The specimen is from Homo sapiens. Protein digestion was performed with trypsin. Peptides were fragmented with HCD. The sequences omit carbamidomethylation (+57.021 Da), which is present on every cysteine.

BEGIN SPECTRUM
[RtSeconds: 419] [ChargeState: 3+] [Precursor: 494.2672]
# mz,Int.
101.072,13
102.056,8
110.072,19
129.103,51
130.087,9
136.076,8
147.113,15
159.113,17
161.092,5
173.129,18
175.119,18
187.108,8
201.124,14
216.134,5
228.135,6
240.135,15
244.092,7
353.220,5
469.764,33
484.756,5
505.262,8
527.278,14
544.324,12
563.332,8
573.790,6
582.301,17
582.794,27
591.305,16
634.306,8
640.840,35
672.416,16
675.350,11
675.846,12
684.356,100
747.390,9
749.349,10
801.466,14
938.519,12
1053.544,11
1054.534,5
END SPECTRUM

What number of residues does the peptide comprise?
12 residues.

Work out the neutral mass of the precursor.
Neutral mass: 1479.780 Da; formula: (m/z − 1.00728) × 3.

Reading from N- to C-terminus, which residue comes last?
Arginine [R].

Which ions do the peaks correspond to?
101.07 -> immonium Q, 102.06 -> immonium E, 110.07 -> immonium H, 159.11 -> int. SV-CO, 173.13 -> a(2), 175.12 -> y(1), 187.11 -> int. SV, 201.12 -> b(2), 228.14 -> int. VQ, 244.09 -> int. QD, 469.76 -> y(7)(2+), 527.28 -> y(8)(2+), 544.32 -> y(4), 582.30 -> y(9)-H2O(2+), 582.79 -> y(9)-NH3(2+), 591.31 -> y(9)(2+), 640.84 -> y(10)(2+), 672.42 -> y(5), 675.35 -> y(11)-H2O(2+), 675.85 -> y(11)-NH3(2+), 684.36 -> y(11)(2+), 801.47 -> y(6), 938.52 -> y(7), 1053.54 -> y(8)

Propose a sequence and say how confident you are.
ISVQDHEKQQLR
Estimated confidence: 99%

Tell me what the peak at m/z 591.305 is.
That peak, m/z 591.305, is y(9)(2+): the last 9 residues (QDHEKQQLR), charge 2+.